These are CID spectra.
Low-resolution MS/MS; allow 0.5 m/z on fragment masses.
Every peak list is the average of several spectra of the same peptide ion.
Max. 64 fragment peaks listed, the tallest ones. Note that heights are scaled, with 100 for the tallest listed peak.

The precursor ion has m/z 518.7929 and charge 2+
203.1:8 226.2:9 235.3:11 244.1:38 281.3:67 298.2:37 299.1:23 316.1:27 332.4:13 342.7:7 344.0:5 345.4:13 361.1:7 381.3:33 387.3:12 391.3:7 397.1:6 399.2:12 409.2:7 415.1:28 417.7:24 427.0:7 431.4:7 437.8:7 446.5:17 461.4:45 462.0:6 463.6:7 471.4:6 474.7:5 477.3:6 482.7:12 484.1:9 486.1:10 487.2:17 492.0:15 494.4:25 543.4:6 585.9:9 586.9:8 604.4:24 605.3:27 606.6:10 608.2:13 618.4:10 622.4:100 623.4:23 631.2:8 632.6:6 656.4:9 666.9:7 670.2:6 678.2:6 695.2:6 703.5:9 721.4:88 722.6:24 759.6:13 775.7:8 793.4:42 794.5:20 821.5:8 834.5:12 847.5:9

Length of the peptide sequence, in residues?
Residues: 9.

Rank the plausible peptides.
DSLVQIHPK
P(correct): 0.99

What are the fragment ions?
b2 203.1; y2-H2O 226.2; y2 244.1; b3-H2O 298.2; b3 316.1; y6^2 361.1; y3 381.3; b4 415.1; y7^2 417.7; y8^2 461.4; y4-NH3 477.3; y4 494.4; b5 543.4; y5-NH3 605.3; y5 622.4; y5 M+1 623.4; b6 656.4; y6 721.4; y6 M+1 722.6; b7 793.4; b7 M+1 794.5; y7 834.5

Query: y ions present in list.
y2, y3, y4, y5, y6, y7 and y8.

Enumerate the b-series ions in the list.
b2, b3, b4, b5, b6 and b7.